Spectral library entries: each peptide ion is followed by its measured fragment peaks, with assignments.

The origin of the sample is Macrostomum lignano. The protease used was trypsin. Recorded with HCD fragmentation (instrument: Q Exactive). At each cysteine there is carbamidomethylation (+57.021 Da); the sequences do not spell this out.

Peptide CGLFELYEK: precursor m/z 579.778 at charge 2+
101.071 5
102.055 9 [imm(E)]
110.072 9
116.017 7
120.081 100 [imm(F)]
127.050 35
129.103 47 [y1-18]
130.086 19 [y1-17]
133.043 41 [a1]
136.076 44 [imm(Y)]
143.118 7 [GL-28 internal]
144.011 5
145.043 15
147.113 30 [y1]
157.133 6
159.077 5
159.091 10
169.133 5
171.112 6 [GL internal]
175.119 13
185.165 28
190.064 25 [a2]
199.180 7
201.032 9
201.123 12
207.113 10
213.160 19
215.139 10 [EL-28 internal]
218.060 81 [b2]
227.102 5
229.118 6
233.164 12 [LF-28 internal]
235.107 12
240.134 11
243.134 11 [EL internal]
249.123 5 [FE-28 internal]
249.159 9 [LY-28 internal]
258.145 30 [y2-18]
261.159 5 [LF internal]
265.118 7 [YE-28 internal]
276.156 22 [y2]
277.119 31 [FE internal]
277.155 7 [LY internal]
286.121 8
293.113 15 [YE internal]
303.147 10 [a3]
313.132 5 [b3-18]
314.116 6
331.143 45 [b3]
335.179 5
390.203 24 [LFE internal]
406.196 5 [y6-17^2+]
417.721 6
439.220 33 [y3]
517.281 5
525.272 5
552.305 24 [y4]
663.334 4 [y5-18]
681.342 10 [y5]
750.050 10
828.415 22 [y6]
834.431 14
941.494 6 [y7]
998.514 6 [y8]
Confidence: high